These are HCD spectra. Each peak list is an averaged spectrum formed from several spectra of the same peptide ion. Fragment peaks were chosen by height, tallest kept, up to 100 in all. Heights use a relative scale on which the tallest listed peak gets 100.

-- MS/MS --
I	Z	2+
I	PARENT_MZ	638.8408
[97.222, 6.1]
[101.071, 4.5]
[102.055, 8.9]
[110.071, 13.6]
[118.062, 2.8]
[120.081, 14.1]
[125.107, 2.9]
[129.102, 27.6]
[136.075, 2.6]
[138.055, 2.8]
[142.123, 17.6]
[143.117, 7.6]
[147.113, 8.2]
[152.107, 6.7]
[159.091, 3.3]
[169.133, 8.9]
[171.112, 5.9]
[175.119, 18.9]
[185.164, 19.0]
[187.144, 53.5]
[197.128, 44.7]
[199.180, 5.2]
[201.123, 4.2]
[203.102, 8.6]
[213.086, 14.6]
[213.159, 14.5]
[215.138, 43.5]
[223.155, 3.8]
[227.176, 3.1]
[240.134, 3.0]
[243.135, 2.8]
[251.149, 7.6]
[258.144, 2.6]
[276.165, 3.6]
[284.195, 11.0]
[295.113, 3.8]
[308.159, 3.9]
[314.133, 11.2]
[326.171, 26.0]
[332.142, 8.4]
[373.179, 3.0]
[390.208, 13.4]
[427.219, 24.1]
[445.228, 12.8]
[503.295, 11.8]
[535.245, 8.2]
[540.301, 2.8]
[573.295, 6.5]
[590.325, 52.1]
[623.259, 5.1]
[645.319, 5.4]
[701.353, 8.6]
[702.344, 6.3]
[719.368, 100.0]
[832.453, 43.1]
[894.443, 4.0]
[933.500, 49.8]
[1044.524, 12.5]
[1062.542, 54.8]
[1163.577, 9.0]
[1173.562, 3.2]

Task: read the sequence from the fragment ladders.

The precursor at m/z 638.8408, charge 2+, has a neutral mass of 1275.667 Da.

y series, read from the C-terminus, starting from water plus a proton (19.018):
y1 175.119: +156.101 = R
y2 276.165: +101.046 = T
y3 390.208: +114.043 = N
y4 503.295: +113.087 = L/I
y5 590.325: +87.030 = S
y6 719.368: +129.043 = E
y7 832.453: +113.085 = L/I
y8 933.500: +101.047 = T
y9 1062.542: +129.042 = E
y10 1163.577: +101.035 = T
Beyond the last y ion, up to the whole peptide (MH+): 113.10 = L/I

b series | from N-terminus | start H+ (1.007):
b2 215.138: +214.131 = possibly L/I + T
b4 445.228: +230.090 = possibly E + T, or M + V

This spectrum was matched to LTETIESLNTR, which has a computed mass of 1275.667 Da. The steps do not tell L from I, so the letters chosen there are not shown by the ladders.

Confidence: 0.99
Fragment ions: imm E (102.055), y1 (175.119), a2 (187.144), b2-H2O (197.128), internal SL (201.123), b2 (215.138), internal IE (243.135), y2 (276.165), internal TET-H2O (314.133), b3-H2O (326.171), internal TET (332.142), y3-NH3 (373.179), y3 (390.208), b4-H2O (427.219), b4 (445.228), y4 (503.295), b5-H2O (540.301), y5-NH3 (573.295), y5 (590.325), y6-H2O (701.353), y6-NH3 (702.344), y6 (719.368), y7 (832.453), y8 (933.500), y9-H2O (1044.524), y9 (1062.542), y10 (1163.577)